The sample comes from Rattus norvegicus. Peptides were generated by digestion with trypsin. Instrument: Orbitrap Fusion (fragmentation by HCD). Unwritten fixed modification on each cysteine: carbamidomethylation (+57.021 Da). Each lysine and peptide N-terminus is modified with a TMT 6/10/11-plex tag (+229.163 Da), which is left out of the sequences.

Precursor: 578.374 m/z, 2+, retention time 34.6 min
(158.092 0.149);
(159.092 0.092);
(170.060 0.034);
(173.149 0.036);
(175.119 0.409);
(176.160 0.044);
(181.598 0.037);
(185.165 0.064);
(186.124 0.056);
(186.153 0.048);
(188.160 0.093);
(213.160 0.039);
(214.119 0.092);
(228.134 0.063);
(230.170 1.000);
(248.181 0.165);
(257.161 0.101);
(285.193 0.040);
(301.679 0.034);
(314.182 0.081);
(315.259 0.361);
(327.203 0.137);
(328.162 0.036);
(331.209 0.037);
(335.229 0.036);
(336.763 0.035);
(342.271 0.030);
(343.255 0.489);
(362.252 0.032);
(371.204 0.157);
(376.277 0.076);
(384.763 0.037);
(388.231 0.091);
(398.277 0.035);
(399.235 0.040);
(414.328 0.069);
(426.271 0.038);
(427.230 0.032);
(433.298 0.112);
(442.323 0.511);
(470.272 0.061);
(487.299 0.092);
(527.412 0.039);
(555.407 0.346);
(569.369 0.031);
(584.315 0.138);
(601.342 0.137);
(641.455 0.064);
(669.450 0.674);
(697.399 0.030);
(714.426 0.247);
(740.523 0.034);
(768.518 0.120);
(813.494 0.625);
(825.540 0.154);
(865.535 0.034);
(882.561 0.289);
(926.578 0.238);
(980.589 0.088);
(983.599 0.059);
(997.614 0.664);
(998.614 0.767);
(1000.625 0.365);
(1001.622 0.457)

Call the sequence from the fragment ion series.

Precursor neutral mass is 1154.733 Da (m/z 578.374, charge state 2+).

The y series is read from the C-terminus and starts from water plus a proton (19.018):
y1 175.119: +156.101 = R
y ion 331.209: +156.090 = a gap (could be R, or G + V, in either order)
y ion 388.231: +57.022 = G
y ion 487.299: +99.068 = V
y ion 601.342: +114.043 = N
y ion 714.426: +113.084 = L/I
y ion 813.494: +99.068 = V
What remains between the final y ion and the whole peptide (MH+)? 342.25 = L/I with the terminal +229.16

b fragments, read from the N-terminus, starting with one proton (1.007):
b1 343.255: +342.248 = L/I with the terminal +229.16
b2 442.323: +99.068 = V
b3 555.407: +113.084 = L/I
b4 669.450: +114.043 = N
b5 768.518: +99.068 = V
b6 825.540: +57.022 = G
b7 882.561: +57.021 = G
How far from the last b ion to MH+ minus water? 255.17 = a gap (could be R + V, in either order)

From b 882.561, y 175.119 and the neutral mass: 99.07 = V

IVINVGGVR is the matched peptide, and its calculated mass is 1154.734 Da. The masses do not tell L from I, so that choice is not read from the ladders.

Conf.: near certain
Ions assigned:
158.092  y1-NH3
175.119  y1
185.165  int(VI-CO)
186.124  int(NV-CO)
213.160  int(VI)
214.119  int(NV)
228.134  int(IN)
230.170  cleaved tag
257.161  y2-NH3
314.182  y3-NH3
315.259  a1
327.203  int(VIN)
328.162  int(NVGG)
331.209  y3
343.255  b1
371.204  y4-NH3
388.231  y4
414.328  a2
426.271  int(VINV)
442.323  b2
470.272  y5-NH3
487.299  y5
527.412  a3
555.407  b3
569.369  parent-H2O^2+
584.315  y6-NH3
601.342  y6
641.455  a4
669.450  b4
697.399  y7-NH3
714.426  y7
740.523  a5
768.518  b5
813.494  y8
825.540  b6
865.535  b7-NH3
882.561  b7